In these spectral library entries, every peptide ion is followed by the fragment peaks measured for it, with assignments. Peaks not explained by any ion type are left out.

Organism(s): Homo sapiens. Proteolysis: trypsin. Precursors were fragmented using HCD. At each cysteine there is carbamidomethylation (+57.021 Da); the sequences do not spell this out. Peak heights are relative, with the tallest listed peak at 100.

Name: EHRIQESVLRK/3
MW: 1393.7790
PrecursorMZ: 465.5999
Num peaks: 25
101.071 16 imm. Q
102.055 21 a(1)
110.071 65 imm. H
129.102 100 y(1)-H2O
130.086 23 y(1)-NH3
147.113 31 y(1)
203.103 13 b(3)-H2O^2
249.098 17 b(2)-H2O
258.187 7 y(4)^2
267.108 10 b(2)
323.675 29 b(5)-H2O^2
388.197 14 b(6)-H2O^2
405.197 20 b(3)-H2O
416.298 27 y(3)
422.587 25 y(10)^3
431.709 13 b(7)-H2O^2
459.596 53 p-H2O^3
515.365 20 y(4)
518.283 20 b(4)-H2O
556.332 7 y(9)-NH3^2
564.846 33 y(9)^2
602.399 37 y(5)
633.372 9 y(10)^2
646.340 10 b(5)-H2O
731.440 21 y(6)
Conf.: near certain, 99%

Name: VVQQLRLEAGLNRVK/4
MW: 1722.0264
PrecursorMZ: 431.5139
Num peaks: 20
101.071 33 imm. Q
102.055 14 imm. E
129.102 30 y(1)-H2O
130.086 24 y(1)-NH3
147.113 30 y(1)
171.149 100 a(2)
199.144 23 b(2)
343.720 11 y(6)^2
379.238 17 y(7)^2
508.969 14 y(13)^3
516.327 27 y(4)
541.994 12 y(14)^3
578.353 15 y(10)^2
634.892 41 y(11)^2
686.431 28 y(6)
690.407 22 y(12)-NH3^2
698.922 87 y(12)^2
754.438 26 y(13)-NH3^2
757.465 31 y(7)
762.950 24 y(13)^2
Conf.: near certain, 99%